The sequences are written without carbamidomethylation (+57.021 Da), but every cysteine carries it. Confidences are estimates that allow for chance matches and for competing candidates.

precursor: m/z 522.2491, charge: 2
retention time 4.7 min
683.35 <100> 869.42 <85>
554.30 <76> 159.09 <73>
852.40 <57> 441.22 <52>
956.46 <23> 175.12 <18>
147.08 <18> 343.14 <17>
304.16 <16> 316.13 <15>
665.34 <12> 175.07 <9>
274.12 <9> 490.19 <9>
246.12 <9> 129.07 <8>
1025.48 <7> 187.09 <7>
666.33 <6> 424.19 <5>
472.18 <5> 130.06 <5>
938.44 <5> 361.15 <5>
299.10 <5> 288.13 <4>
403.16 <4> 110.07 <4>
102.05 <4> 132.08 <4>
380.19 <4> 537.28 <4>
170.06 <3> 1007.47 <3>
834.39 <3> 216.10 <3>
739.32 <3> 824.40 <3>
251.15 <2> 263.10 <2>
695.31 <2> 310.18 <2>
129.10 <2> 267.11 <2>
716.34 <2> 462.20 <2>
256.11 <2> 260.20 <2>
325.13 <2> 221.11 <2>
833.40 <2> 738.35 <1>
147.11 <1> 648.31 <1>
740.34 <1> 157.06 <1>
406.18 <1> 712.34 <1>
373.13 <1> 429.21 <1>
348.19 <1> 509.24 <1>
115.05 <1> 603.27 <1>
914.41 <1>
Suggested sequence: SSWEIHER
Confidence in the match: confident
Runners-up: none close
Modifications: none
Molecular formula: C45H66N14O15
Calculated monoisotopic mass: 1042.4832 Da
Explained intensity: 89%
Bond coverage: 7 of 7
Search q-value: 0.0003
Observed mass: 1042.484 Da
Order taken from the database: none
Peak identities: 102.05: E immonium | 110.07: H immonium | 147.08: a2 | 157.06: b2-H2O | 159.09: W immonium | 175.07: b2 | 175.12: y1 | 246.12: int SW-CO | 251.15: int IH | 256.11: int SW-H2O | 267.11: int HE | 274.12: int SW | 288.13: int WE-CO | 304.16: y2 | 316.13: int WE | 343.14: b3-H2O | 361.15: b3 | 380.19: int EIH | 403.16: int SWE | 424.19: y3-NH3 | 429.21: int WEI | 441.22: y3 | 462.20: a4 | 472.18: b4-H2O | 490.19: b4 | 509.24: int EIHE | 537.28: y4-NH3 | 554.30: y4 | 603.27: b5 | 665.34: y5-H2O | 666.33: y5-NH3 | 683.35: y5 | 712.34: a6 | 740.34: b6 | 852.40: y6-NH3 | 869.42: y6 | 938.44: y7-H2O | 956.46: y7

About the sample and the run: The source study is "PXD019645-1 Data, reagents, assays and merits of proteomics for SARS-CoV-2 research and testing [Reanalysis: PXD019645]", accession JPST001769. Proteolysis was carried out with trypsin. The mass spectrometer was Orbitrap Fusion Lumos.